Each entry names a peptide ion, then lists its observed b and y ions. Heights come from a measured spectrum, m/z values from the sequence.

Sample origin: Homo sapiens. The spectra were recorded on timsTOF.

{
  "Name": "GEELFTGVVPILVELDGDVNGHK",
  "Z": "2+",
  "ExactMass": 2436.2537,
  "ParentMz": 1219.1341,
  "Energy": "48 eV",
  "masses": [316.114, 341.193, 429.198, 455.236, 554.305, 576.266, 669.331, 677.314, 726.353, 734.336, 833.404, 841.380, 932.472, 954.464, 1083.506, 1142.609, 1182.575, 1255.693, 1295.659, 1354.762, 1505.796, 1604.864],
  "heights": [17, 15, 11, 7, 14, 16, 14, 31, 36, 13, 59, 13, 100, 32, 22, 13, 14, 14, 6, 10, 36, 19],
  "assignment": ["b3", "y3", "b4", "y4", "y5", "b5", "y6", "b6", "y7", "b7", "b8", "y8", "b9", "y9", "y10", "b11", "y11", "b12", "y12", "b13", "y14", "y15"]
}

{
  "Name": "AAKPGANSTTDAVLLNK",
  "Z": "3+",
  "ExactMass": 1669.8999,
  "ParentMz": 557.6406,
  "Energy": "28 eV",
  "masses": [261.156, 305.669, 349.185, 374.240, 399.709, 425.251, 437.256, 487.324, 496.288, 543.265, 586.392, 592.799, 610.331, 657.429, 697.363, 700.873, 764.920, 772.456, 798.410, 873.504, 899.458, 974.552, 1014.485, 1061.584, 1085.522, 1297.675],
  "heights": [27, 75, 68, 34, 46, 47, 60, 100, 44, 30, 79, 50, 80, 47, 68, 70, 38, 87, 24, 98, 21, 28, 24, 42, 39, 16],
  "assignment": ["y2", "b7++", "b8++", "y3", "b9++", "b5", "y8++", "y4", "b6", "b12++", "y5", "b13++", "b7", "y6", "b8", "y14++", "y15++", "y7", "b9", "y8", "b10", "y9", "b11", "y10", "b12", "b14"]
}

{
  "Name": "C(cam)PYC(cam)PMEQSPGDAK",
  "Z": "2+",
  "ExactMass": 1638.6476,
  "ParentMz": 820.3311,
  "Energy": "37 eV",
  "masses": [333.177, 421.154, 487.251, 574.283, 581.185, 702.342, 809.278, 831.384, 938.320, 962.425, 1059.478, 1153.411, 1219.508, 1382.572, 1422.512, 1479.624],
  "heights": [95, 79, 22, 39, 93, 61, 28, 100, 15, 26, 27, 26, 35, 44, 38, 18],
  "assignment": ["y3", "b3", "y5", "y6", "b4", "y7", "b6", "y8", "b7", "y9", "y10", "b9", "y11", "y12", "b12", "y13"]
}

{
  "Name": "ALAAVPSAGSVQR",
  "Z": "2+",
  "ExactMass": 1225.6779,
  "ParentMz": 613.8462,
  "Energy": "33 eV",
  "masses": [256.166, 303.178, 327.203, 426.271, 546.299, 617.337, 704.369, 801.421, 900.490, 971.527, 1042.564],
  "heights": [9, 14, 28, 15, 6, 12, 14, 100, 5, 13, 5],
  "assignment": ["b3", "y2", "b4", "b5", "y5", "y6", "y7", "y8", "y9", "y10", "y11"]
}